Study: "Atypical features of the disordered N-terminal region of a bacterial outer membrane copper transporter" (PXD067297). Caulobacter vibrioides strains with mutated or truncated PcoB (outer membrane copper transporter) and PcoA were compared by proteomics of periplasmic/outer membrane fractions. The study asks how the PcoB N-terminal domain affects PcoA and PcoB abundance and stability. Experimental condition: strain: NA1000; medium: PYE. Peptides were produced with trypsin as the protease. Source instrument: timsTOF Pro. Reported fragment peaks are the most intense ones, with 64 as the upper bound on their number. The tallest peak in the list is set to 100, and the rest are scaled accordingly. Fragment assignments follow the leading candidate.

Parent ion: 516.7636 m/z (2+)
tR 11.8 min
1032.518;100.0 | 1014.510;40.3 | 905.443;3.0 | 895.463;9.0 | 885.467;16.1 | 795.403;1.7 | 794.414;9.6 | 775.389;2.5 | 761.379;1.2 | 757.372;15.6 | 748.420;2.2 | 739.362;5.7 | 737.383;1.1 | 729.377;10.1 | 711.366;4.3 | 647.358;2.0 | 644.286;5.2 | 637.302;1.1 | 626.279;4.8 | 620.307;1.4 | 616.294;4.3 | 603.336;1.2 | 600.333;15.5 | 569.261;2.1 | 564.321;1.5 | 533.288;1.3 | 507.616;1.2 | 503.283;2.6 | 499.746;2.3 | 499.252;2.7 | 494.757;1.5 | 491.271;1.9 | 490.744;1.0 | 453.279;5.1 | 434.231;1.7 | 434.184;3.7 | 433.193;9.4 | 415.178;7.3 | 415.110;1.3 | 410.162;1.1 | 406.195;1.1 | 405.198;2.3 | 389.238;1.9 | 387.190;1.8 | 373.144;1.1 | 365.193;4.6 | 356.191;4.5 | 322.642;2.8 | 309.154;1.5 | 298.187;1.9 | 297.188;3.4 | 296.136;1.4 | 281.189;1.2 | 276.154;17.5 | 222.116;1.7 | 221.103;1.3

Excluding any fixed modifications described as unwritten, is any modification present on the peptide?
None to report.

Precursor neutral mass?
1031.513 Da, the result of (m/z minus 1.00728) times 2.

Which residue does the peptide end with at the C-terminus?
Glutamate (E).

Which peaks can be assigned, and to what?
- 221.103: b2-H2O
- 276.154: y2
- 296.136: b3
- 389.238: y3
- 405.198: a4
- 415.178: b4-H2O
- 433.193: b4
- 434.231: b9-H2O++
- 453.279: int. PGGIK
- 503.283: y5
- 569.261: b6-H2O
- 600.333: y6
- 616.294: a7
- 626.279: b7-H2O
- 644.286: b7
- 729.377: a8
- 739.362: b8-H2O
- 757.372: b8
- 794.414: y8
- 885.467: b9
- 895.463: y9
- 1032.518: p

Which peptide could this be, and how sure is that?
HTGHPGGIKE (prob. 99%)

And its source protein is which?
Large ribosomal subunit protein uL13 (rplM, A0A0H3C7X8), residues 79 to 88.

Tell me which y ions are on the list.
y2, y3, y5, y6, y8 and y9.